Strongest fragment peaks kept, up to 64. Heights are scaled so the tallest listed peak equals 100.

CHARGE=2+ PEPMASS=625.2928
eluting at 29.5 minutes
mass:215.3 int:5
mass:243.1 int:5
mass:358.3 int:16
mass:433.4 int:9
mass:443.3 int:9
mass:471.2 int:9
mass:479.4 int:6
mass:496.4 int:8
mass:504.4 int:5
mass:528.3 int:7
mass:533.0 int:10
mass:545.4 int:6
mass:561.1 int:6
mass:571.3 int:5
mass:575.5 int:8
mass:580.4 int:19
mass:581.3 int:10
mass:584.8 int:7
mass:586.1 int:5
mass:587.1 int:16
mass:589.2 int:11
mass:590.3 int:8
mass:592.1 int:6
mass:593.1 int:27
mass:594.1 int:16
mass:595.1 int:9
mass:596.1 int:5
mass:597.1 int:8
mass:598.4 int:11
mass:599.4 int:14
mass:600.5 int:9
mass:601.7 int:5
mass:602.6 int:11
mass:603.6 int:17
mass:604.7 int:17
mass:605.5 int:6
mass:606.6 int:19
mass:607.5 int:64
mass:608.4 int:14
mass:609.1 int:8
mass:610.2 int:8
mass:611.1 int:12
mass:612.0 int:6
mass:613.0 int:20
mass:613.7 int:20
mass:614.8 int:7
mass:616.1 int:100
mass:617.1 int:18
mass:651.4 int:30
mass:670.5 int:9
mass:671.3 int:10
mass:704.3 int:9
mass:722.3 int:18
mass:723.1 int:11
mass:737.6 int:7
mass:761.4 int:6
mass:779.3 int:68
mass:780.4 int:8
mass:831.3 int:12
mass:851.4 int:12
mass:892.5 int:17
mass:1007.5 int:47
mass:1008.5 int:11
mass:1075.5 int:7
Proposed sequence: IEDLGAAM[+15.9949]EER
Match confidence: confident, 99%
PTMs: oxidation on M8
Chemical formula: C50H84N14O21S
Precursor error: +4.3 ppm
Backbone bonds with an ion: 8 of 10
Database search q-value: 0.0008
Neutral mass: 1248.571 Da
Order taken from the database: I1-E2
Identified fragments: a2 = 215.3; b2 = 243.1; b3 = 358.3; y3 = 433.4; a4 = 443.3; b4 = 471.2; y9²⁺ = 504.4; b5 = 528.3; a6 = 571.3; y4 = 580.4; b6 = 599.4; precursor-H2O²⁺ = 616.1; y5 = 651.4; b7 = 670.5; y6-H2O = 704.3; y6 = 722.3; y7-H2O = 761.4; y7 = 779.3; y7 M+1 = 780.4; y8 = 892.5; y9 = 1007.5; y9 M+1 = 1008.5; b10 = 1075.5

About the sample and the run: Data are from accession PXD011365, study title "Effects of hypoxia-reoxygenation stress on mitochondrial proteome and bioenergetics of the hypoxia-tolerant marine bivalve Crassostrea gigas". Sample source (organism): Magallana gigas. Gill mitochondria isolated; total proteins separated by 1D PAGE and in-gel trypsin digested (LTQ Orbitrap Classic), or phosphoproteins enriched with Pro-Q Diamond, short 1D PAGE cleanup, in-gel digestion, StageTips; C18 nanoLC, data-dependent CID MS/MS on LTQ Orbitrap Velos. Experimental condition: material: gill mitochondria. Digestion of the proteins employed trypsin. Ions fragmented via CID. Expect fragment mass errors of up to 0.5 m/z.